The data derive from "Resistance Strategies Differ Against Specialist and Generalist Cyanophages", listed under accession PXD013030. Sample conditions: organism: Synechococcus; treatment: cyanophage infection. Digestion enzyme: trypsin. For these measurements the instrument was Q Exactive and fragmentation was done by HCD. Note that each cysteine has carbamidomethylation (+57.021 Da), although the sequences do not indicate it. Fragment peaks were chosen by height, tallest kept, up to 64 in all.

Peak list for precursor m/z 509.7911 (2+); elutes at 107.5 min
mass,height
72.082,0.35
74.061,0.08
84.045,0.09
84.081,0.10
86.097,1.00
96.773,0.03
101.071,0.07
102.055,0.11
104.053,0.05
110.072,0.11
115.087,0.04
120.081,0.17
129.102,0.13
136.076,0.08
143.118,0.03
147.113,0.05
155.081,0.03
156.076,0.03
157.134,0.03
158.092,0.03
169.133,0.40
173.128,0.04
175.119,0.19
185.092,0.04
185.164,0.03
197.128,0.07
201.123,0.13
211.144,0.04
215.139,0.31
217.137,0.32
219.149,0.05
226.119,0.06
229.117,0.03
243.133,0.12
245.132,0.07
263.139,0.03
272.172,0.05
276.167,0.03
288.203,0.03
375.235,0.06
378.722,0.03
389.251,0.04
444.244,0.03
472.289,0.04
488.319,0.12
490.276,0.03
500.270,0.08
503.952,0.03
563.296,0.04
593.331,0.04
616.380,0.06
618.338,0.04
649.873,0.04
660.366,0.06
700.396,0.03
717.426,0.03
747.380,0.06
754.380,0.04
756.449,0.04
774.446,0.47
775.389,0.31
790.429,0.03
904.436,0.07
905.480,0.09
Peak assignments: y1 +R (175.119); y2 +T (276.167); y3 +I (389.251); y4 +V (488.319); y5 +Q (616.380); y6 +T (717.426); y7 +G (774.446); y8 +M (905.480); b2 +LM (245.132); y1-NH3 (158.092); y6-NH3 (700.396); y7-H2O²⁺ (378.722); y8-H2O²⁺ (444.244); a2 (217.137); int IT-H2O (197.128); int IT (215.139); imm V (72.082); imm T (74.061); imm Q-NH3 (84.045); imm L/I (86.097); imm Q (101.071); imm M (104.053)
Ranked matches:
1. LMGTQVITR | about even
2. IMGTQVITR | about even
The I/L forms fit the peaks equally well.
Precursor neutral mass: 1017.568 Da